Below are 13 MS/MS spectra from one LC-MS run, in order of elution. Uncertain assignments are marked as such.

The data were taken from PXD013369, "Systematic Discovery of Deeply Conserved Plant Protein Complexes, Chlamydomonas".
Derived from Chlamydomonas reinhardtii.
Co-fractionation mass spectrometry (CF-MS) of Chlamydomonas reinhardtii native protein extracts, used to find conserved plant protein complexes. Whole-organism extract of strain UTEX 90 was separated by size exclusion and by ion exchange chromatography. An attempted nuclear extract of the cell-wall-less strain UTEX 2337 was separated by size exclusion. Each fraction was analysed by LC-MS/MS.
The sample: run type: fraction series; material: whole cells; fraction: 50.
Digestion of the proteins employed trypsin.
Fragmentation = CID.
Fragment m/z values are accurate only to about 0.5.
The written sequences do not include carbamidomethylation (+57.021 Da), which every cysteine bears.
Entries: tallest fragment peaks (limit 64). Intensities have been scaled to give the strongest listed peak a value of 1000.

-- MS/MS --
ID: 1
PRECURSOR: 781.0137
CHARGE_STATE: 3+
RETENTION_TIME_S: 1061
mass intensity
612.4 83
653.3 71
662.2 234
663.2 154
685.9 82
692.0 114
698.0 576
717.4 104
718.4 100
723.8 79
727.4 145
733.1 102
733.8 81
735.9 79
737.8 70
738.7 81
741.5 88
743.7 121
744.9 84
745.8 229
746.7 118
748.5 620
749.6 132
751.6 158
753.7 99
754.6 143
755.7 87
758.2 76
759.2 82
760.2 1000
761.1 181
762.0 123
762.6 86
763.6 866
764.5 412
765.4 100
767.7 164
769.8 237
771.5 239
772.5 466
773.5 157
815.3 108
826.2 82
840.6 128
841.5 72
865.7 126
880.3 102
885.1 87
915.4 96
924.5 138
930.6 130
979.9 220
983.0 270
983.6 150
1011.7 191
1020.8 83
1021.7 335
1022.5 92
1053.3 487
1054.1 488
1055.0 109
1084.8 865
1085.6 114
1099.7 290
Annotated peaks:
735.9 → y12++
771.5 → y13++ +A
865.7 → y15++ +TS
1053.3 → y18++ +M(+15.99)EV
612.4 → b5
840.6 → b15++
662.2 → y5 or y11++
Best match: VHM(+15.99)EVTSAM(+15.99)PHEAQVPECEK
How sure: highly likely, 90%
Theoretical neutral mass: 2340.0185 Da | Matched intensity: 11% | Backbone bonds with an ion: 5 of 19

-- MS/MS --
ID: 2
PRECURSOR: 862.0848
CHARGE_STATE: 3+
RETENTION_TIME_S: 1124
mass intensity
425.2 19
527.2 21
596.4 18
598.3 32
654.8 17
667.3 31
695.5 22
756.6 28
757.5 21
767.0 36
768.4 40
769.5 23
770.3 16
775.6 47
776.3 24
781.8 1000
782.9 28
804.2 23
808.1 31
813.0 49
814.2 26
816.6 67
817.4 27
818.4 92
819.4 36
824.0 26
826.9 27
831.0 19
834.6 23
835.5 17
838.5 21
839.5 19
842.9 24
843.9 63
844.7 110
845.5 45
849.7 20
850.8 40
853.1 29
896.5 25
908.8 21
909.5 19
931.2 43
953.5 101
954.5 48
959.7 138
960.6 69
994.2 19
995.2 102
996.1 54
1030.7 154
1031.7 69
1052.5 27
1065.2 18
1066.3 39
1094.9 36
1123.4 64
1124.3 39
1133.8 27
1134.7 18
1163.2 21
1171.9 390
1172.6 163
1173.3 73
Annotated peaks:
527.2 → y5
598.3 → y6 +A
768.4 → y8 +GL
896.5 → y10 +GA
953.5 → y11 +G
1052.5 → y12 +V
838.5 → y18++
931.2 → y21++ +GAG
959.7 → y22++ +G
995.2 → y23++ +A
1030.7 → y24++ +A
1171.9 → y28++
781.8 → y28+++
767.0 → b19++
844.7 → b21++ +VG
818.4 → y29-H2O+++ or y29-NH3+++
769.5 → y8 13C
954.5 → y11 13C
Best match: GGQPGGAAAGGAGHTEGQAVGGAGLAAHGSR
How sure: almost certain, 99%
Theoretical neutral mass: 2583.2287 Da | Matched intensity: 60% | Backbone bonds with an ion: 12 of 30

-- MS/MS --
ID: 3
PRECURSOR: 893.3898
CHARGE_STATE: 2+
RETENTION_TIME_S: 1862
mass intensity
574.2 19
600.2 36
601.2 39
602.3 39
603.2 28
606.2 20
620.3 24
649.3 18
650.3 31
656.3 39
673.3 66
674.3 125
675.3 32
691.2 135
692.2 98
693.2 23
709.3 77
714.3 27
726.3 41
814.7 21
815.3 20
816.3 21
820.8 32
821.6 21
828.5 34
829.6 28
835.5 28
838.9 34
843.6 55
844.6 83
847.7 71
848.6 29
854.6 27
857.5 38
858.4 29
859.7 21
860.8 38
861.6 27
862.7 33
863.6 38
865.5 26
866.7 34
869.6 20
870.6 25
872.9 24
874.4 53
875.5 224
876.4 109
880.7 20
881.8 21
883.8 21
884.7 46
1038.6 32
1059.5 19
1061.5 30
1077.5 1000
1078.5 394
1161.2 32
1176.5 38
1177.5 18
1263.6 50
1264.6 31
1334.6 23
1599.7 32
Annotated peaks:
1077.5 → y11
1176.5 → y12 +V
1263.6 → y13 +S
1334.6 → y14 +A
709.3 → b7
674.3 → y6-H2O
1059.5 → y11-H2O
691.2 → b7-H2O
1078.5 → y11 13C
1177.5 → y12 13C
1264.6 → y13 13C
Best match: SNSYASVPGGSSEADMAR
How sure: highly likely, 90%
Theoretical neutral mass: 1784.7635 Da | Matched intensity: 48% | Backbone bonds with an ion: 4 of 17

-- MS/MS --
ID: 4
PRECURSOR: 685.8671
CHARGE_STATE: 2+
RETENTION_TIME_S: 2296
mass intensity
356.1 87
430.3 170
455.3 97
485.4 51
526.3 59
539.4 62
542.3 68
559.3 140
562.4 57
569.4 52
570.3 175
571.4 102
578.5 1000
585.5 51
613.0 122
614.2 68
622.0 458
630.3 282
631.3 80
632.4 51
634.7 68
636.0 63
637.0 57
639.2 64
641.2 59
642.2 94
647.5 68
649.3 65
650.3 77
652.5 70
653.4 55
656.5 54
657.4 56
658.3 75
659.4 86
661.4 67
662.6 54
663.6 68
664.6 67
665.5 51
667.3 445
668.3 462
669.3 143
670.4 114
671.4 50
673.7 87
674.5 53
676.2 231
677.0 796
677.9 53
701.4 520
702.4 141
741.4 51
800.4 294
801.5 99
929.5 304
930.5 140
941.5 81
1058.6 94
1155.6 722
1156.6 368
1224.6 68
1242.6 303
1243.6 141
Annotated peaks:
430.3 → y4
559.3 → y5 +E
630.3 → y6 +A
701.4 → y7 +A
800.4 → y8 +V
929.5 → y9 +E
1058.6 → y10 +E
1155.6 → y11 +P
578.5 → y11++
1242.6 → y12 +S
622.0 → y12++
741.4 → b7
941.5 → b9 +AE
542.3 → y5-NH3
1224.6 → y12-H2O
613.0 → y12-H2O++
652.5 → b6-H2O
677.0 → precursor-H2O++
631.3 → y6 13C
702.4 → y7 13C
801.5 → y8 13C
930.5 → y9 13C
1156.6 → y11 13C
1243.6 → y12 13C
Best match: KSPEEVAAEALAR
How sure: almost certain, 99%
Theoretical neutral mass: 1369.7201 Da | Matched intensity: 63% | Backbone bonds with an ion: 9 of 12

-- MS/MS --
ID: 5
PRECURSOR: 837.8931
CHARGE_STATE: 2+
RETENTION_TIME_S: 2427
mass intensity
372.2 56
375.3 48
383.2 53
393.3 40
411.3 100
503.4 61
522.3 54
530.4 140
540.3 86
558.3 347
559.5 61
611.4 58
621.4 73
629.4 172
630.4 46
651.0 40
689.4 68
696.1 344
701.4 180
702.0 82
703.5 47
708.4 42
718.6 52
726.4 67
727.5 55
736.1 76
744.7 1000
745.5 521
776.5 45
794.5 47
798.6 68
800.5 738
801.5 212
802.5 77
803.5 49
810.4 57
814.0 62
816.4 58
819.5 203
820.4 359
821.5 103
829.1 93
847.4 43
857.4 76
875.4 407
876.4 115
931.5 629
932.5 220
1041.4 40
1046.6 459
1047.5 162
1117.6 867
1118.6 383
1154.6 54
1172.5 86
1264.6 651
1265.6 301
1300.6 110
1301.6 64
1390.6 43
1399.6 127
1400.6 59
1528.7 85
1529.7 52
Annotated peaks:
375.3 → y3 +VEK
503.4 → y4 +Q
703.5 → y6 +SL
800.5 → y7 +P
931.5 → y8 +M
1046.6 → y9 +D
1117.6 → y10 +A
1264.6 → y11 +F
701.4 → y12++ +H
411.3 → b4
558.3 → b5 +F
629.4 → b6 +A
875.4 → b8 +DM
1172.5 → b11 +PSL
1300.6 → b12 +Q
1399.6 → b13 +V
1528.7 → b14 +E
393.3 → b4-H2O
540.3 → b5-H2O
611.4 → b6-H2O
726.4 → b7-H2O
857.4 → b8-H2O
1041.4 → b10-H2O
1154.6 → b11-H2O
383.2 → a4
847.4 → a8
530.4 → a5 or b10++
829.1 → precursor-H2O++
630.4 → b6 13C
801.5 → y7 13C
876.4 → b8 13C
932.5 → y8 13C
1047.5 → y9 13C
1118.6 → y10 13C
1265.6 → y11 13C
1301.6 → b12 13C
1400.6 → b13 13C
1529.7 → b14 13C
Best match: ADSHFADMPSLQVEK
How sure: almost certain, 99%
Theoretical neutral mass: 1673.7719 Da | Matched intensity: 67% | Backbone bonds with an ion: 11 of 14

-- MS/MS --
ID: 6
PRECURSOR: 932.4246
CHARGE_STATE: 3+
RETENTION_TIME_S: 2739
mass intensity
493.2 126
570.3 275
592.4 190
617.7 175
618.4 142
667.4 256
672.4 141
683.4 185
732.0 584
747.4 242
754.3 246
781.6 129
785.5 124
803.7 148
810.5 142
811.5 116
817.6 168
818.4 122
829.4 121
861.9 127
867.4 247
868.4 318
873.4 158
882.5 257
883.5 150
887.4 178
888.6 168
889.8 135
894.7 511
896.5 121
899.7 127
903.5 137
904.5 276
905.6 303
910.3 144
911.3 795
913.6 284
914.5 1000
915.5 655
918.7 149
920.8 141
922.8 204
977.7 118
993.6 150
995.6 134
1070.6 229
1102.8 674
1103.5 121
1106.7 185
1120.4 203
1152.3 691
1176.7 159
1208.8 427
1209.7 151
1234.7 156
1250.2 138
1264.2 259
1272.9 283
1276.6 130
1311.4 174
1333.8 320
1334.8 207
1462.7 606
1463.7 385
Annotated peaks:
570.3 → y4
683.4 → y5 +L
754.3 → y6 +A
882.5 → y7 +Q
995.6 → y8 +L
993.6 → y16++
1102.8 → y18++ +AM(+15.99)
1152.3 → y19++ +V
1208.8 → y20++ +L
1272.9 → y21++ +Q
894.7 → y22+++ +H
493.2 → b5
592.4 → b6 +V
810.5 → b8 +AM(+15.99)
1311.4 → b23++
883.5 → y7 13C
Best match: GGHQLVAM(+15.99)DELMEDEELQALHEER
How sure: more likely than not, 70%
Other contenders: GGHQLVAMDELM(+15.99)EDEELQALHEER (less likely, 20%)
Too few site-determining ions to place the modification firmly.

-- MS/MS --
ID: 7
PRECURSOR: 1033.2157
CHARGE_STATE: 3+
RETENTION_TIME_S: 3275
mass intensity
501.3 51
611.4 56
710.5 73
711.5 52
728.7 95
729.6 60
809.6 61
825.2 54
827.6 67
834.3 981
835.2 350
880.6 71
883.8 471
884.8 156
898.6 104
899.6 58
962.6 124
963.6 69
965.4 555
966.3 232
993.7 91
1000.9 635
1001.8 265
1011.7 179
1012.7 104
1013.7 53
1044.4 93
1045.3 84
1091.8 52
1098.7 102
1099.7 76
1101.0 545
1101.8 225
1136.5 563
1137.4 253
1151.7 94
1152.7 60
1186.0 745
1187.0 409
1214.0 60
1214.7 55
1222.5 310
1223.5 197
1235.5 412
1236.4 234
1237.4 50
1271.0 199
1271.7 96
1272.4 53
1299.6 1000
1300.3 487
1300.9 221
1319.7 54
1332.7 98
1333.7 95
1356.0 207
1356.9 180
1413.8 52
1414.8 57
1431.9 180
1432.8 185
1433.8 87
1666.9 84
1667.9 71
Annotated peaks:
962.6 → y9
1319.7 → y12 +TQQ
1666.9 → y15 +PLH
834.3 → y15++
883.8 → y16++ +V
965.4 → y17++ +Y
1000.9 → y18++ +A
1044.4 → y19++ +S
1101.0 → y20++ +L
1136.5 → y21++ +A
1186.0 → y22++ +V
1235.5 → y23++ +V
1271.0 → y24++ +A
1299.6 → y25++ +G
1356.0 → y26++ +L
501.3 → b5
827.6 → b9
898.6 → b10 +A
1011.7 → b11 +L
1098.7 → b12 +S
1332.7 → b14 +AY
1431.9 → b15 +V
1091.8 → y20-H2O++
611.4 → b7-H2O
710.5 → b8-H2O
809.6 → b9-H2O
1151.7 → b13-H2O
1413.8 → b15-H2O
1414.8 → b15-NH3
899.6 → b10 13C
963.6 → y9 13C
1012.7 → b11 13C
1099.7 → b12 13C
1333.7 → b14 13C
1667.9 → y15 13C
Best match: SATQLGAVVALSAYVPLHTQQPVFSEANAK
How sure: highly likely, 90%
Theoretical neutral mass: 3096.6244 Da | Matched intensity: 64% | Backbone bonds with an ion: 14 of 29

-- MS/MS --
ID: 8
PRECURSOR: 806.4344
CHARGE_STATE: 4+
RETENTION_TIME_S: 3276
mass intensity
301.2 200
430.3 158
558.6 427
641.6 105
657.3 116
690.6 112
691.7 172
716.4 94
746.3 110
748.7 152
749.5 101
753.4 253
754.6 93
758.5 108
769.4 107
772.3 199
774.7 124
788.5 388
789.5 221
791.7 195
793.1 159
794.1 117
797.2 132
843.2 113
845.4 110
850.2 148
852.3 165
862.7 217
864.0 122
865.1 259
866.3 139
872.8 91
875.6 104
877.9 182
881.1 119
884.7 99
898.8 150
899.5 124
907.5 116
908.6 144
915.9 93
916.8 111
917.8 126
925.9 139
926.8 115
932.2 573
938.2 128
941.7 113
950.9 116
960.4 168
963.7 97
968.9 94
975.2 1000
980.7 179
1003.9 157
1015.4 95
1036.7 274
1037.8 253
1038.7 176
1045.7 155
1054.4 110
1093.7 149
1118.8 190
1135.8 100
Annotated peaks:
301.2 → y3 +PGK
430.3 → y4 +E
1036.7 → y9
1093.7 → y10 +G
558.6 → b11++
774.7 → b15++
980.7 → b19++
932.2 → b27+++
975.2 → b28+++ +E
Best match: KVHPSPLTIAAPATYAIVEIGGTQMFVEPGK
How sure: highly likely, 90%
Theoretical neutral mass: 3221.7159 Da | Matched intensity: 28% | Backbone bonds with an ion: 7 of 30

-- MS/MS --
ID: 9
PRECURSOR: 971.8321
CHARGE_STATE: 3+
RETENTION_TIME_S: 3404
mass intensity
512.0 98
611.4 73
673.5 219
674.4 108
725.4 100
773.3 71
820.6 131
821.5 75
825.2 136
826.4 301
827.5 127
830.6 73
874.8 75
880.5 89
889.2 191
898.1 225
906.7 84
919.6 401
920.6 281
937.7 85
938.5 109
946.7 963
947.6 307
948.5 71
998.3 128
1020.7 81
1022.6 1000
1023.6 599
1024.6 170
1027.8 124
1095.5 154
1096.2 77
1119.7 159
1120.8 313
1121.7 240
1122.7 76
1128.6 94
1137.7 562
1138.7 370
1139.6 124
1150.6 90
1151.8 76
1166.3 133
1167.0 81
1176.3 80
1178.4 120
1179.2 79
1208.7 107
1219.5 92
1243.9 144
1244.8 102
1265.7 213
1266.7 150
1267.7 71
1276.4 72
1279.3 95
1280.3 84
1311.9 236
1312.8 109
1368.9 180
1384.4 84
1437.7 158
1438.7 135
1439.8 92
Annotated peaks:
611.4 → y5
725.4 → y6 +N
826.4 → y7 +T
1022.6 → y9 +PV
512.0 → y9++
1137.7 → y10 +D
1208.7 → y11 +A
1265.7 → y12 +G
1437.7 → y14 +GD
898.1 → y17++ +NNE
998.3 → y19++ +TV
1120.8 → y21++ +FV
673.5 → b6
820.6 → b7 +F
919.6 → b8 +V
1020.7 → b9 +T
1119.7 → b10 +V
825.2 → b15++
946.7 → b18++ +GAD
1384.4 → b26++
937.7 → b18-H2O++
821.5 → b7 13C
827.5 → y7 13C
920.6 → b8 13C
1023.6 → y9 13C
1138.7 → y10 13C
1266.7 → y12 13C
1438.7 → y14 13C
Best match: FKGQLVFVTVNNEGDGADPVTNFFGLK
How sure: almost certain, 99%
Theoretical neutral mass: 2912.4709 Da | Matched intensity: 64% | Backbone bonds with an ion: 14 of 26

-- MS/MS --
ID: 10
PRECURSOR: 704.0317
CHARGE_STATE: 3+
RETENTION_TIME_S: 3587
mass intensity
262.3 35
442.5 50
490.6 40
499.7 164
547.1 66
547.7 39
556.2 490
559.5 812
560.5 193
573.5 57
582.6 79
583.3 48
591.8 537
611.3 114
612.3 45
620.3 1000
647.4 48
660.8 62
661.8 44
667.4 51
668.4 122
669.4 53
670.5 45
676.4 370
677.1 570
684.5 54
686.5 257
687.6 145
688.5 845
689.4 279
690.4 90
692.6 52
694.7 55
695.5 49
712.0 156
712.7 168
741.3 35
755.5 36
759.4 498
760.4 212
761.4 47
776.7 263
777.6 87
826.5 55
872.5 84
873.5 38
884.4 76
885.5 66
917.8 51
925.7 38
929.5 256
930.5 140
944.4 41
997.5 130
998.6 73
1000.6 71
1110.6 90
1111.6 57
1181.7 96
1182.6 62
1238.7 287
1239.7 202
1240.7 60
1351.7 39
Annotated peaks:
262.3 → y2 +SR
559.5 → y5 +PAE
688.5 → y6 +E
759.4 → y7 +A
872.5 → y8 +L
929.5 → y9 +G
1000.6 → y10 +A
684.5 → b8
755.5 → b9 +A
884.4 → b10 +E
997.5 → b11 +L
499.7 → b11++
1110.6 → b12 +L
556.2 → b12++
1181.7 → b13 +A
591.8 → b13++
1238.7 → b14 +G
620.3 → b14++
1351.7 → b15 +L
676.4 → b15++
712.0 → b16++ +A
776.7 → b17++ +E
741.3 → y7-H2O
582.6 → b13-H2O++
560.5 → y5 13C
689.4 → y6 13C
760.4 → y7 13C
873.5 → y8 13C
930.5 → y9 13C
998.6 → b11 13C
1111.6 → b12 13C
1182.6 → b13 13C
1239.7 → b14 13C
Best match: QEGAAGGLAELLAGLAEPAESR
How sure: almost certain, 99%
Theoretical neutral mass: 2109.0702 Da | Matched intensity: 74% | Backbone bonds with an ion: 11 of 21

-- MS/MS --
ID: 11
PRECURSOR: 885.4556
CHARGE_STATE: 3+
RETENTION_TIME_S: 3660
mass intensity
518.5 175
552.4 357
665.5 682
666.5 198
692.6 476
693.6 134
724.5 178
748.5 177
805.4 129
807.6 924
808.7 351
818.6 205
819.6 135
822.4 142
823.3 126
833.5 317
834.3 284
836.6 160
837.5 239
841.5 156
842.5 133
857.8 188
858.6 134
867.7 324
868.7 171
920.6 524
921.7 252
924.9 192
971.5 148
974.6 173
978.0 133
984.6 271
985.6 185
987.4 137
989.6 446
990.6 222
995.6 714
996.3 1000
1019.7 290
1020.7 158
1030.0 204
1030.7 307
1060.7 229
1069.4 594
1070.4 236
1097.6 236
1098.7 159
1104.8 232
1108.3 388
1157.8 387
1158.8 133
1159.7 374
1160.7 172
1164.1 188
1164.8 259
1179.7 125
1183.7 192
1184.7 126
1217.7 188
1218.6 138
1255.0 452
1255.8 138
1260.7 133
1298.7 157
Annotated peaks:
692.6 → y6
807.6 → y7 +D
920.6 → y8 +L
1019.7 → y9 +V
1179.7 → y10 +C
748.5 → y13++ +TTN
833.5 → y15++ +AV
995.6 → y19++
1069.4 → y20++ +F
1104.8 → y21++ +A
518.5 → b5
665.5 → b6 +F
989.6 → b10
1060.7 → b11 +A
1159.7 → b12 +V
818.6 → b16++
1030.7 → b20++
1255.0 → b24++
666.5 → b6 13C
693.6 → y6 13C
808.7 → y7 13C
921.7 → y8 13C
990.6 → b10 13C
1020.7 → y9 13C
1160.7 → b12 13C
Best match: IDFAAFPGAVAVTTNCVLDPLTAYK
How sure: almost certain, 99%
Theoretical neutral mass: 2653.3462 Da | Matched intensity: 51% | Backbone bonds with an ion: 13 of 24

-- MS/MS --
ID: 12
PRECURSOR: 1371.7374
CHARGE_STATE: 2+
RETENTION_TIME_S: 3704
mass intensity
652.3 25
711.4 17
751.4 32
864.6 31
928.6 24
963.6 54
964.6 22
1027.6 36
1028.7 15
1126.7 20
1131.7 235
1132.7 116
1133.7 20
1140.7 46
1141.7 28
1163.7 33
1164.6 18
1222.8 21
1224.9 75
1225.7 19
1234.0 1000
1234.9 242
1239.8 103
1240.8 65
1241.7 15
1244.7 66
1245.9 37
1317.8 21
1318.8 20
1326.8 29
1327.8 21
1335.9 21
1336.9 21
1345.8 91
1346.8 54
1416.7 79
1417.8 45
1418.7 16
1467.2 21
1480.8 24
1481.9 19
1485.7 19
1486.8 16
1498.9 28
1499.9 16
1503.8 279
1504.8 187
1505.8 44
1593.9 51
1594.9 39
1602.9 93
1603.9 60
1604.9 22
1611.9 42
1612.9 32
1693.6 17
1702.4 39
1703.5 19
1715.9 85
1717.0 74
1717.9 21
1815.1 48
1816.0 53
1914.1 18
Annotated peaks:
963.6 → y8
1131.7 → y10 +PA
1244.7 → y11 +L
1345.8 → y12 +T
1416.7 → y13 +A
1503.8 → y14 +S
1602.9 → y15 +V
1715.9 → y16 +L
1815.1 → y17 +V
1234.0 → y23++
928.6 → b8
1027.6 → b9 +V
1140.7 → b10 +L
1239.8 → b11 +V
1326.8 → b12 +S
1498.9 → b14 +AT
1611.9 → b15 +L
1222.8 → b11-NH3
1480.8 → b14-H2O
1593.9 → b15-H2O
964.6 → y8 13C
1028.7 → b9 13C
1132.7 → y10 13C
1141.7 → b10 13C
1240.8 → b11 13C
1245.9 → y11 13C
1346.8 → y12 13C
1417.8 → y13 13C
1499.9 → b14 13C
1504.8 → y14 13C
1603.9 → y15 13C
1612.9 → b15 13C
1717.0 → y16 13C
1816.0 → y17 13C
Best match: YLPPETQVVLVSATLPAEVLEMTNK
How sure: highly likely, 90%
Theoretical neutral mass: 2741.4561 Da | Matched intensity: 77% | Backbone bonds with an ion: 10 of 24

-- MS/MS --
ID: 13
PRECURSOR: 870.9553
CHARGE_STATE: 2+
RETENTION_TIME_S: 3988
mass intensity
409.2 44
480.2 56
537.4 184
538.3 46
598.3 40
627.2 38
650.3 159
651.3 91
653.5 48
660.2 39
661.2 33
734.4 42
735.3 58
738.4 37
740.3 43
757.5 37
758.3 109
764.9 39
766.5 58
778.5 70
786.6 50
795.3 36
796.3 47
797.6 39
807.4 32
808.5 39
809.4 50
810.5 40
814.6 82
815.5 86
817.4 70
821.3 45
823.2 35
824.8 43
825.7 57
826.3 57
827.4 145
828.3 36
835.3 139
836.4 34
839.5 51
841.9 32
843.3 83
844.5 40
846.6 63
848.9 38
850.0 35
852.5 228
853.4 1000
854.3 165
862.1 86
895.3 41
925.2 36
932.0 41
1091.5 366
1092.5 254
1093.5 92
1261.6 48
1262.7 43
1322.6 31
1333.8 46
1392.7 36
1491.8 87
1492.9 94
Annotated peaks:
808.5 → y8
895.3 → y9 +S
1091.5 → y11 +PV
1261.6 → y13 +GL
409.2 → b4
480.2 → b5 +A
537.4 → b6 +G
650.3 → b7 +L
846.6 → b9 +PV
1392.7 → b15
1491.8 → b16 +V
862.1 → precursor-H2O++
538.3 → b6 13C
1092.5 → y11 13C
1262.7 → y13 13C
1492.9 → b16 13C
Best match: (-17.03)-QLLAAGLPVSSMGLAVAC
How sure: highly likely, 90%
Theoretical neutral mass: 1739.8950 Da | Matched intensity: 30% | Backbone bonds with an ion: 8 of 17